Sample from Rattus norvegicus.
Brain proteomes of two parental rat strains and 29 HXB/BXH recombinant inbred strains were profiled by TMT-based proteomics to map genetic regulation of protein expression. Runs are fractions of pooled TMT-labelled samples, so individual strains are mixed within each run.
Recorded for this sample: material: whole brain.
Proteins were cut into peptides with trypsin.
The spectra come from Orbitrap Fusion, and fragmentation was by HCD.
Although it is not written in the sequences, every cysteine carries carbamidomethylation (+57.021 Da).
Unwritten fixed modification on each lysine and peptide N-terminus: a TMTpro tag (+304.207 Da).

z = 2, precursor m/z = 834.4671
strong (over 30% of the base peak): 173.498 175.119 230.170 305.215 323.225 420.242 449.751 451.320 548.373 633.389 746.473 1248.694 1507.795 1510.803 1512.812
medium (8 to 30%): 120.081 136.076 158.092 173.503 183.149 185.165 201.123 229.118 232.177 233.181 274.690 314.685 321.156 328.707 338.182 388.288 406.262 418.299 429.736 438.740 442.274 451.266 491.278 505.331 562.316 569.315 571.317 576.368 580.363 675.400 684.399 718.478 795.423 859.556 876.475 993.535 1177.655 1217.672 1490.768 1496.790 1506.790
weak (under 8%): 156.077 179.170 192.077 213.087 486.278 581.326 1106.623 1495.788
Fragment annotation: 175.119: y1+, 338.182: y2+, 451.266: y3+, 993.535: y8+, 1106.623: y9+, 1177.655: y10+, 1248.694: y11+, 420.242: b1+, 491.278: b2+, 562.316: b3+, 675.400: b4+, 876.475: b6+, 1217.672: b9+, 158.092: y1-NH3+, 321.156: y2-NH3+, 136.076: Y immonium, 305.215: tag ion
Best hit: DAAINSLVEIYR
How sure: almost certain
Modified residues: only the fixed ones | Formula: C68[13C]7H123N17[15N]2O23 | Precursor error: -1.1 ppm | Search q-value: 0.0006 | Protein: Cytoplasmic linker associated protein 1 (Clasp1, F1LNQ9) | Residues whose order the peaks leave open: N5-S6, L7-E9